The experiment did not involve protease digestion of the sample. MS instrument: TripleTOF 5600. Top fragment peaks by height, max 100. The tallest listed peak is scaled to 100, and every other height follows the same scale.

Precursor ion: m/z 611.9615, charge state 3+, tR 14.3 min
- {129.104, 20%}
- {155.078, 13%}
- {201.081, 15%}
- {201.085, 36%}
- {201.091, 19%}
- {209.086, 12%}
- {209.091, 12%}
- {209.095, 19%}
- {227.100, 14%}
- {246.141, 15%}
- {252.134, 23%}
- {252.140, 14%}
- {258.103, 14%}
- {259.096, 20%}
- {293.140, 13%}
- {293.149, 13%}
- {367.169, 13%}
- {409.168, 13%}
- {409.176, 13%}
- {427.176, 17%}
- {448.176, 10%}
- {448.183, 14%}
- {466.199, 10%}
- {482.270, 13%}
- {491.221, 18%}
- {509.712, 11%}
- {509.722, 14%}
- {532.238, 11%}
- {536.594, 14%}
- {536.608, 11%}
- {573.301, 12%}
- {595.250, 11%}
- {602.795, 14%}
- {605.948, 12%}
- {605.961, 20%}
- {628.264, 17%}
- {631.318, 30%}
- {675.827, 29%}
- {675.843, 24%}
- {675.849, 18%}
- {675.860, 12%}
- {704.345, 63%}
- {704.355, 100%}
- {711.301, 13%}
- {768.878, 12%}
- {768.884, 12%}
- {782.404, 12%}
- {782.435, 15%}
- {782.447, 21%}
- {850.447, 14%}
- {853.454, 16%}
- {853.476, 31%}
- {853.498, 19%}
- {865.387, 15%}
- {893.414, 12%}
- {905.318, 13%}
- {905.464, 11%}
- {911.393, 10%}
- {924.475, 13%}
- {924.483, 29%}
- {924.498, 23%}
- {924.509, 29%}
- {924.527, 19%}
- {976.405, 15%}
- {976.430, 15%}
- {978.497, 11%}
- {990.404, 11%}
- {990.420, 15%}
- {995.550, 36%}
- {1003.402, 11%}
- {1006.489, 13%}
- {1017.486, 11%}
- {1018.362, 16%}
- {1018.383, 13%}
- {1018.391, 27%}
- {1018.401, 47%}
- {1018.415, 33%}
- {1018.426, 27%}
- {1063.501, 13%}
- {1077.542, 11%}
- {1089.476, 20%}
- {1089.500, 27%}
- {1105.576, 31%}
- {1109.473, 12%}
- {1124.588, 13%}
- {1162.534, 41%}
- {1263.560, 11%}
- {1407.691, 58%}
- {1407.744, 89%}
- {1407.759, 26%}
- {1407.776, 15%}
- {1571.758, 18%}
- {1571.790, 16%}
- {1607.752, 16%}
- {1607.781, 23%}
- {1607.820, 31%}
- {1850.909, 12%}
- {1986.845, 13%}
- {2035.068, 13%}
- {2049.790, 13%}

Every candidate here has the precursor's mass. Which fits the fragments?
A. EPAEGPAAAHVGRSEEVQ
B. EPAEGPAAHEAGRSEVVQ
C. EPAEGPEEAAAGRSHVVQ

Pick C, EPAEGPEEAAAGRSHVVQ. Series b and y, matched ions: 9 for A, 8 for B and 15 for C.

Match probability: 99%
Ion assignments: 246.141 is y2; 482.270 is y4; 782.435 is y7; 853.454 is y8; 924.498 is y9; 995.550 is y10; 1124.588 is y11; 675.843 is y13++; 1407.691 is y14; 704.355 is y14++; 768.878 is y15++; 1607.781 is y16; 536.594 is y16+++; 227.100 is b2; 427.176 is b4; 1109.473 is b12; 978.497 is y10-NH3; 209.091 is b2-H2O; 409.168 is b4-H2O; 466.199 is b5-H2O; 1571.758 is b16-NH3; 605.961 is parent-H2O+++; 258.103 is int(AEG)